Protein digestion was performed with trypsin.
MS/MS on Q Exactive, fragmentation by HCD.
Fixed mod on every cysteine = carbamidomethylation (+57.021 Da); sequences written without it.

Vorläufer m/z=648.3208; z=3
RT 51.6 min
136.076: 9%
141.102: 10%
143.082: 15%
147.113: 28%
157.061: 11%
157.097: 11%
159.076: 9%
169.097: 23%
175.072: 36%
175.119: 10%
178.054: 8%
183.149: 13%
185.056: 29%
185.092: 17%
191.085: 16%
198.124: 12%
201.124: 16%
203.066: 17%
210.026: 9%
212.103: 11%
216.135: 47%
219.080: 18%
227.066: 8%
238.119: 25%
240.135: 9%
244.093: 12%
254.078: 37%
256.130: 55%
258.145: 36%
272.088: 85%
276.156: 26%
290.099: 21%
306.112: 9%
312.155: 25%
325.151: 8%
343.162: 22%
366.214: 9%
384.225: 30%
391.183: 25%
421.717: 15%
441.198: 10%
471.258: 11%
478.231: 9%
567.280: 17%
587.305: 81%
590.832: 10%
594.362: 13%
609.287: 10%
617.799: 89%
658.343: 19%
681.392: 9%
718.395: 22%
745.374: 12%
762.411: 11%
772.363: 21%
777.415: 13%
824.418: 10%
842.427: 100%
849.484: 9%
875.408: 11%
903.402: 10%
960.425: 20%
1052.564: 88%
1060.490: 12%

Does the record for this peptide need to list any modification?
None to report.

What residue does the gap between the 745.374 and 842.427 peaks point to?
The gap comes to 97.053. The residue that fits is proline (P), residue mass 97.053.

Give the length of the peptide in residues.
19 residues.

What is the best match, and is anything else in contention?
DSSMSPASKPLPSAPVDEK
ID confidence: secure
Alternative assignments: none in contention

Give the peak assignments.
* 842.427 = y8
* 1052.564 = y10
* 272.088 = b3-18
* 587.305 = y5
* 256.130 = internal SPA
* 216.135 = internal SK
* 258.145 = y2-18
* 175.072 = a2
* 384.225 = internal PASK
* 185.056 = b2-18
* 147.113 = y1
* 276.156 = y2
* 391.183 = y3
* 312.155 = internal PVD
* 238.119 = internal SPA-18
* 169.097 = internal PA
* 718.395 = y14^2
* 343.162 = internal SPAS
* 290.099 = b3
* 658.343 = y6
* 219.080 = internal SM
* 567.280 = internal PSAPVD
* 203.066 = b2
* 185.092 = internal SP
* 191.085 = internal SM-28
* 421.717 = y8^2
* 594.362 = internal PASKPL
* 745.374 = y7
* 198.124 = internal SK-18
* 157.097 = internal SP-28
* 590.832 = y11^2
* 824.418 = y8-18
* 441.198 = internal PVDE
* 141.102 = internal PA-28
* 159.076 = internal AS
* 306.112 = internal SSM

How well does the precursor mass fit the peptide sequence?
Theoretical m/z 648.3191; mass error +2.7 ppm.

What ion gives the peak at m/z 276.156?
m/z: 276.156 | Ion: y2 | Description: the last 2 residues (EK), charge 1+

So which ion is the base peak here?
m/z 842.427 = y8; the last 8 residues (PSAPVDEK), charge 1+.

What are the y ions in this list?
y1, y2, y3, y5, y6, y7, y8, y10, y11 and y14.